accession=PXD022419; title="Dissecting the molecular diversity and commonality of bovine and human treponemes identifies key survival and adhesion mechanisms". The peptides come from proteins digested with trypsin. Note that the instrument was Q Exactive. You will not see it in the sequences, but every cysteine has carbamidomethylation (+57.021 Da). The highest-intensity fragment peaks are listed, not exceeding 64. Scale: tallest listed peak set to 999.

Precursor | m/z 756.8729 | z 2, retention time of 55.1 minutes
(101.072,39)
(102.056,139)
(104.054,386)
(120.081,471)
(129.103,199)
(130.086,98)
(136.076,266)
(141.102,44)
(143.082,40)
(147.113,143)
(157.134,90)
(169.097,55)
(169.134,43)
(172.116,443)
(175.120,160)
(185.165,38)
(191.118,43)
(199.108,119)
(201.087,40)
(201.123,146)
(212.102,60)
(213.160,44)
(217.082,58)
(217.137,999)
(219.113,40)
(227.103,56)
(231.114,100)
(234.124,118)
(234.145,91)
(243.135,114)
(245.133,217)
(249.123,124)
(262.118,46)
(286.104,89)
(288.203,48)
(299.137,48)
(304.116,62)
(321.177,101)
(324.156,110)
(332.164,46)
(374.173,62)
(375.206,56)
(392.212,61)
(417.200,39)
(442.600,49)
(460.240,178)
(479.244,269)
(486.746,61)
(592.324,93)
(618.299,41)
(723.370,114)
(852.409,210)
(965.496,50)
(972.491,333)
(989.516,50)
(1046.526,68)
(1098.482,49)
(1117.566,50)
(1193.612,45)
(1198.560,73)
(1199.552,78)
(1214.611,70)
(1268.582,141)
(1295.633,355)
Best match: MLSSEIEMLSASSK (confidence 99%)
Calculated monoisotopic mass: 1511.7211 Da | Precursor error: +6.7 ppm | Intensity explained: 44% | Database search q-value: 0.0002 | Observed mass: 1511.731 Da
Peak annotations: 147.113 [y1]; 234.145 [y2]; 321.177 [y3]; 392.212 [y4]; 479.244 [y5]; 592.324 [y6]; 723.370 [y7]; 852.409 [y8]; 965.496 [y9]; 1268.582 [y12]; 245.133 [b2]; 332.164 [b3]; 129.103 [y1-H2O]; 130.086 [y1-NH3]; 217.137 [a2]; 286.104 [int SSE-H2O]; 304.116 [int SSE]; 374.173 [int IEM]; 417.200 [int LSSE]; 102.056 [immonium E]; 104.054 [immonium M]